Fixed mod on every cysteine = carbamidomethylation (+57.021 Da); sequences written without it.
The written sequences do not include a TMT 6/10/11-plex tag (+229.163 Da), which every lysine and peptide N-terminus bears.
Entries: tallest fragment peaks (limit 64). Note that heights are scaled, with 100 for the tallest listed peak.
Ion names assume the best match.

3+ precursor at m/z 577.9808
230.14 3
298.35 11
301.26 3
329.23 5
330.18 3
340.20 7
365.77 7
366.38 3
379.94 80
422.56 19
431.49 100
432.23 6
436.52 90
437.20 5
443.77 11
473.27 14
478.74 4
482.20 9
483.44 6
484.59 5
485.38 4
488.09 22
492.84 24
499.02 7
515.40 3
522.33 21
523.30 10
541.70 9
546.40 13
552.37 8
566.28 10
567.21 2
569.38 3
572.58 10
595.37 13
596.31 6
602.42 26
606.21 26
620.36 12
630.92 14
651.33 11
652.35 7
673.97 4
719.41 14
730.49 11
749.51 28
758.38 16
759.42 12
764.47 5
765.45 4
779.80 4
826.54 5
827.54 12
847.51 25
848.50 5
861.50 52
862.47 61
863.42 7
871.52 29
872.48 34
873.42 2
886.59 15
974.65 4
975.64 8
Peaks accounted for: {"522.33": "y(4)", "651.33": "y(5) +E", "764.47": "y(6) +L", "861.50": "y(7) +P", "431.49": "y(7)++", "974.65": "y(8) +L", "488.09": "y(8)++", "569.38": "y(9)++ +Y", "482.20": "b(2) +DH", "595.37": "b(3) +L", "298.35": "b(3)++", "758.38": "b(4) +Y", "379.94": "b(4)++", "871.52": "b(5) +L", "436.52": "b(5)++", "541.70": "b(7)++ +PL", "606.21": "b(8)++ +E", "596.31": "b(3) iso1"}
Best match: DHLYLPLEPSYR, secure
Elemental formula: C78[13C]4H123N18[15N]O22; Monoisotopic mass: 1730.9195 Da; Share of listed intensity explained: 50%; From protein: Nuclear factor of activated T-cells, cytoplasmic 3 (NFATC3, Q12968)

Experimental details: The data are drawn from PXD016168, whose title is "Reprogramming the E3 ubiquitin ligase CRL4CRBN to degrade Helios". Sampled organism(s): Homo sapiens. The sample: run type: fraction series; strain: Jurkat; material: cells; health: T-cell acute lymphoblastic leukemia cell line; time: 4 hours; tmt channels: vehicle (DMSO) x3, ALV1 1 µM, ALV2 1 µM; fraction: 22. Cleaved with trypsin. Fragmentation by CID; spectra measured on Orbitrap Fusion Lumos. Low-resolution MS/MS; allow 0.5 m/z on fragment masses.